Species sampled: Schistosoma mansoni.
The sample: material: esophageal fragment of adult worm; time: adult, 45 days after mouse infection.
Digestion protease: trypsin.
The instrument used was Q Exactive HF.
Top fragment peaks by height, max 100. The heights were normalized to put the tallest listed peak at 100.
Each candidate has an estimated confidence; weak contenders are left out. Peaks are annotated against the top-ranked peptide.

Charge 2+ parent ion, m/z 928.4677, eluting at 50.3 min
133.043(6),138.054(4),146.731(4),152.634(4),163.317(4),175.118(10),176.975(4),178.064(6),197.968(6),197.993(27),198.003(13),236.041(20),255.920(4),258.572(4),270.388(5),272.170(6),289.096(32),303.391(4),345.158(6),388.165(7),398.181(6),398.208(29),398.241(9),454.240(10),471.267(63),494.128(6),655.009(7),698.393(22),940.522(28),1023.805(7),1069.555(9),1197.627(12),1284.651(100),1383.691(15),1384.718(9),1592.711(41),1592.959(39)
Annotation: 175.118 is y1+, 471.267 is y4+, 698.393 is y6+, 940.522 is y8+, 1069.555 is y9+, 1197.627 is y10+, 1284.651 is y11+, 345.158 is b3+, 454.240 is y4-NH3+, 289.096 is C[+57.0215]Q internal, 388.165 is C[+57.0215]QV internal, 133.043 is imm(C(cam))
Candidate: ALC[+57.0215]QVSQEELNLPQAR
Reliability: confident, 99%
Alternatives: none in contention
Formula: C77H130N24O27S
Theoretical neutral mass: 1854.9258 Da
Error: -2.7 ppm
Explained intensity: 52%
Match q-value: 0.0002
Observed mass: 1854.921 Da